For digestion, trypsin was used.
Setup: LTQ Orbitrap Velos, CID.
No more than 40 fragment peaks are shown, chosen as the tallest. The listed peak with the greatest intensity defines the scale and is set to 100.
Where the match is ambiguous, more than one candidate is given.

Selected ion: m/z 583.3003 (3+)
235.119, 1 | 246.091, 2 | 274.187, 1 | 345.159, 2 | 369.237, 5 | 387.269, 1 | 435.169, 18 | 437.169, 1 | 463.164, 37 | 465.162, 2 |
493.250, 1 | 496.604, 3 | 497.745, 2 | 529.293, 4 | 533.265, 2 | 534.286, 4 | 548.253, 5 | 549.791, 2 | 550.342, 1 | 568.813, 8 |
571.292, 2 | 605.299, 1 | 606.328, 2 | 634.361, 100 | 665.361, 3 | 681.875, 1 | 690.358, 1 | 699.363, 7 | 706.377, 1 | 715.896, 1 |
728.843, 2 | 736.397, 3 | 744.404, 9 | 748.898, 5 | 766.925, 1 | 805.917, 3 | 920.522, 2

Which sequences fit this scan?
EMGYLPHALAN[Deamidated]YLVR - confident, 98%

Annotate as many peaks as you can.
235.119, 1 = int. PH | 246.091, 2 = ? | 274.187, 1 = y2+ | 345.159, 2 = ? | 369.237, 5 = ? | 387.269, 1 = y3+ | 435.169, 18 = ? | 437.169, 1 = ? | 463.164, 37 = b4-H2O+ | 465.162, 2 = ? |
493.250, 1 = ? | 496.604, 3 = y13+++ | 497.745, 2 = b9-H2O++ | 529.293, 4 = y9++ | 533.265, 2 = b10-H2O++ | 534.286, 4 = ? | 548.253, 5 = ? | 549.791, 2 = ? | 550.342, 1 = y4+ | 568.813, 8 = ? |
571.292, 2 = ? | 605.299, 1 = int. PHALAN[Deamidated] | 606.328, 2 = ? | 634.361, 100 = y11++ | 665.361, 3 = y5+ | 681.875, 1 = ? | 690.358, 1 = ? | 699.363, 7 = ? | 706.377, 1 = ? | 715.896, 1 = y12++ |
728.843, 2 = b13-H2O++ | 736.397, 3 = y6+ | 744.404, 9 = y13++ | 748.898, 5 = ? | 766.925, 1 = ? | 805.917, 3 = ? | 920.522, 2 = y8+